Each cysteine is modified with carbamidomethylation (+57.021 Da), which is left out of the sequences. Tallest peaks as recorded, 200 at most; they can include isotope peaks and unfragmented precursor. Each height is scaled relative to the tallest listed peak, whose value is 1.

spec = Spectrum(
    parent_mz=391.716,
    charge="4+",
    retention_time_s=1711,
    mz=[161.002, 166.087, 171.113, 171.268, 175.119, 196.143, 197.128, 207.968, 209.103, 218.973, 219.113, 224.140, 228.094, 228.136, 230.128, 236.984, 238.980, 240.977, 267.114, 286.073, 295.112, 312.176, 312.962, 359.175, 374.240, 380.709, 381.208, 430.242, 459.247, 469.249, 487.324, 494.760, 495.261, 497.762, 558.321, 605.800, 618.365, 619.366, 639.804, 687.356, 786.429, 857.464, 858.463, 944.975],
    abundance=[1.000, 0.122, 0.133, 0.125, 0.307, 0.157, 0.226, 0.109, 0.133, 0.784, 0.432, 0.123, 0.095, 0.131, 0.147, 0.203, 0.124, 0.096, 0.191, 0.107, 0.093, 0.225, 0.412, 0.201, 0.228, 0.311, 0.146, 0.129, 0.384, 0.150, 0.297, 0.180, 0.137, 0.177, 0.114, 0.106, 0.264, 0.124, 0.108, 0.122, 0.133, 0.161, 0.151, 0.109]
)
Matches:
- QLLGSAHAVEVFHR [0.99]
Modified residues: none
Elemental formula: C70H110N22O19
Share of listed intensity explained: 32%
Bond coverage: 8 of 13
Neutral mass: 1562.835 Da
Matched peaks: 459.247 -> y3 | 380.709 -> b8-H2O++ | 175.119 -> y1 | 312.176 -> y2 | 494.760 -> b10-H2O++ | 497.762 -> y8++ | 857.464 -> y7 | 858.463 -> y7 13C | 230.128 -> y3++ | 381.208 -> b8-H2O++ 13C | 495.261 -> b10-H2O++ 13C | 786.429 -> y6 | 430.242 -> b9-H2O++ | 224.140 -> b2-H2O | 687.356 -> y5 | 558.321 -> y4

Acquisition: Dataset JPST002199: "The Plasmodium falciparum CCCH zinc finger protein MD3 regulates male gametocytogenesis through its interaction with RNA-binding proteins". Experimental condition: organism: Plasmodium falciparum. Enzymatic digestion was performed using trypsin. Ions fragmented via HCD.